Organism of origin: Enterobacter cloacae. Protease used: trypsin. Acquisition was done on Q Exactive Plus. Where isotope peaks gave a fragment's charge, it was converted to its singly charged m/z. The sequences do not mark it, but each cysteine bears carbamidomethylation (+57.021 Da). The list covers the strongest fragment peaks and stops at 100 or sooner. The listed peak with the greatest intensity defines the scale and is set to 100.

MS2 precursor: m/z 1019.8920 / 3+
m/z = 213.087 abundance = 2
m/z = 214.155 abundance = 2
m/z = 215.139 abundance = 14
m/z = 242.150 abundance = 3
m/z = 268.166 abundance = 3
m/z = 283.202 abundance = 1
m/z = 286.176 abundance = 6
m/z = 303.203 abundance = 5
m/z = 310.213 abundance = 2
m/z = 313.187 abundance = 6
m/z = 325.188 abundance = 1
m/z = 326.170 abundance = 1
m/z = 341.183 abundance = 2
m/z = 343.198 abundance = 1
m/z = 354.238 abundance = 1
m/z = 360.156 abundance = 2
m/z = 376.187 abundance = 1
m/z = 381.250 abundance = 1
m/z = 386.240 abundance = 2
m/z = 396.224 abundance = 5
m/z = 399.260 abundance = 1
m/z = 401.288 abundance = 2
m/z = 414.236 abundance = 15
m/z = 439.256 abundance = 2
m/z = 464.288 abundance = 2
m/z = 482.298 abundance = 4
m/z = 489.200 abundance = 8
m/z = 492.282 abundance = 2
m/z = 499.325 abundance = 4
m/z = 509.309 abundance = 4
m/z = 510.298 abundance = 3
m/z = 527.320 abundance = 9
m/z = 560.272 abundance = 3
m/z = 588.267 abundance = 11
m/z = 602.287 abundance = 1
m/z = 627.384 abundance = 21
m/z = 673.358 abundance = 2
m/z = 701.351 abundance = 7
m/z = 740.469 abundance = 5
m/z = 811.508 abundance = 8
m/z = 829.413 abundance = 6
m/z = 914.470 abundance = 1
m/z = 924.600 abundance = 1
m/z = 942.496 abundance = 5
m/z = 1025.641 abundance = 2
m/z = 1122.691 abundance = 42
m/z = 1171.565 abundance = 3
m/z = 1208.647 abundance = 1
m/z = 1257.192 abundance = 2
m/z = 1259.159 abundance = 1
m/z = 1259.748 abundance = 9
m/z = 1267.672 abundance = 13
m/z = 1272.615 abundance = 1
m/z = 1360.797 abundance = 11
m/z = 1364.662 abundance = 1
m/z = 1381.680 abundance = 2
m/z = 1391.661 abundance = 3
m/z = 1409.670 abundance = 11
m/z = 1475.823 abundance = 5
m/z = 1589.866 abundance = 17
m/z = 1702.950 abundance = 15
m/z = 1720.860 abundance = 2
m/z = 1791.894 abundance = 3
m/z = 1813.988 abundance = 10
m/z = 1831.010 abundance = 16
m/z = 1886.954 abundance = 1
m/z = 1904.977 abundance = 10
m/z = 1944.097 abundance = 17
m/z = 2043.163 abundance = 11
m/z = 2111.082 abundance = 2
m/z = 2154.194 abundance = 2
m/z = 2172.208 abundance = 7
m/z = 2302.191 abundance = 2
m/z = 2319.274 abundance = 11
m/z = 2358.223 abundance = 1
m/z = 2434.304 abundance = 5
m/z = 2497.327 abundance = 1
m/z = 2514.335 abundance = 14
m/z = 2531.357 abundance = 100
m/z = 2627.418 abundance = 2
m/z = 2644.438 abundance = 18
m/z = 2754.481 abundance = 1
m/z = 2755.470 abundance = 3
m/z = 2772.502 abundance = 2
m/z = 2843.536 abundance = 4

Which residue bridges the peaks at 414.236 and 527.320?
Observed difference: 113.084. Matching residue: leucine or isoleucine (L/I). Residue mass: 113.084.

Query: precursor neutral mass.
The expression (m/z − 1.00728) × 3 evaluates to 3056.654 Da.

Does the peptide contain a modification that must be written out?
No, there is none to report.

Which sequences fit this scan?
TLAQLPDFEVIQLNDTHPTIAIPELLR - near certain

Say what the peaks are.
[(2531.357, "y22+"), (1122.691, "y10+"), (627.384, "y5+"), (2644.438, "y23+"), (1944.097, "y17+"), (1589.866, "y14+"), (1831.010, "y16+"), (414.236, "b4+"), (1702.950, "y15+"), (215.139, "b2+"), (2514.335, "y22-NH3+"), (1360.797, "y12+"), (2319.274, "y20+"), (588.267, "internal-PDFEV"), (2043.163, "y18+"), (1813.988, "y16-NH3+"), (527.320, "b5+"), (1259.748, "y11+"), (489.200, "internal-PDFE"), (811.508, "y7+"), (2172.208, "y19+"), (701.351, "internal-PDFEVI"), (286.176, "b3+"), (313.187, "internal-LAQ"), (1475.823, "y13+"), (396.224, "b4-H2O+"), (2434.304, "y21+"), (740.469, "y6+"), (499.325, "a5+"), (509.309, "b5-H2O+"), (2843.536, "y25+"), (2755.470, "y24-NH3+"), (268.166, "b3-H2O+"), (510.298, "b5-NH3+"), (242.150, "internal-QL"), (360.156, "internal-PDF"), (2627.418, "y23-NH3+"), (401.288, "y3+"), (214.155, "internal-QL-CO"), (2154.194, "y19-H2O+"), (213.087, "internal-PD"), (1025.641, "y9+"), (386.240, "a4+"), (2772.502, "y24+"), (399.260, "internal-TIAI"), (326.170, "internal-LPD"), (376.187, "internal-FEV"), (2754.481, "y24-H2O+"), (1208.647, "y21-H2O++")]

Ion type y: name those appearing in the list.
y3, y5, y6, y7, y9, y10, y11, y12, y13, y14, y15, y16, y17, y18, y19, y20, y21, y22, y23, y24 and y25.

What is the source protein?
Alpha-1,4 glucan phosphorylase (malP, A0A7H8UC67), residues 294 to 320.